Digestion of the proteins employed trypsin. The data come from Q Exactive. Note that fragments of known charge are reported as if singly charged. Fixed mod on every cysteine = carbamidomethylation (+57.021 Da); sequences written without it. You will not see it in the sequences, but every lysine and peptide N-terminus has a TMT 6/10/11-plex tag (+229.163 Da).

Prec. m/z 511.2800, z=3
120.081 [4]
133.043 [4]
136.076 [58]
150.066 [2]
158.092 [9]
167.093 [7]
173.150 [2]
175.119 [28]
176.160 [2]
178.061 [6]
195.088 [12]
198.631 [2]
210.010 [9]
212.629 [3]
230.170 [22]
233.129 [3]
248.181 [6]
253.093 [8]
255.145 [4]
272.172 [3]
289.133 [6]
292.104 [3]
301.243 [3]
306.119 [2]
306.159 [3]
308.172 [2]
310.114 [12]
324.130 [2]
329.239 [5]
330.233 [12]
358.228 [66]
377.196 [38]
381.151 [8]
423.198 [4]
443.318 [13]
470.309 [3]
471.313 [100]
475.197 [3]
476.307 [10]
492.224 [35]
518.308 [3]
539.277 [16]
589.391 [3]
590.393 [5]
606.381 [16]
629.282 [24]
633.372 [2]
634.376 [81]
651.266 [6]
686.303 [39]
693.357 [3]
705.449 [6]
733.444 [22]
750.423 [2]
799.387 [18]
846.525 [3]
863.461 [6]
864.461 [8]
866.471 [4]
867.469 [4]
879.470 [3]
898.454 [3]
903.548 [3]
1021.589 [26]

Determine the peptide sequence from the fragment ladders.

In neutral form, the 3+ precursor at m/z 511.2800 has a mass of 1530.818 Da.

Starting from water plus a proton (19.018), the y series reads from the C-terminus:
y1 175.119: +156.101 = R
y2 306.159: +131.040 = M
y3 377.196: +71.037 = A
y4 492.224: +115.028 = D
y5 629.282: +137.058 = H
y6 686.303: +57.021 = G
y7 799.387: +113.084 = L/I
y8 898.454: +99.067 = V
How far from the last y ion to MH+? 633.37 = an unassigned stretch

Reading from the N-terminal end, the b series starts at a proton (1.007):
b1 358.228: +357.221 = Q with the terminal +229.16
b2 471.313: +113.085 = L/I
b3 634.376: +163.063 = Y
b4 733.444: +99.068 = V
b5 846.525: +113.081 = L/I
b6 903.548: +57.023 = G

The assignment is QLYVLGHDAMR, and calculation gives its mass as 1530.818 Da. Note that the steps do not separate L from I.

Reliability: 99%
Peak labels: 136.08 imm. Y; 158.09 y1-NH3; 167.09 int(GH-CO); 175.12 y1; 195.09 int(GH); 230.17 whole tag; 253.09 int(HD); 289.13 y2-NH3; 306.16 y2; 308.17 int(LGH); 310.11 int(GHD); 324.13 int(HDA); 330.23 a1; 358.23 b1; 377.20 y3; 381.15 int(GHDA); 423.20 int(LGHD); 443.32 a2; 471.31 b2; 475.20 y4-NH3; 492.22 y4; 606.38 a3; 629.28 y5; 634.38 b3; 686.30 y6; 705.45 a4; 733.44 b4; 799.39 y7; 846.53 b5; 898.45 y8; 903.55 b6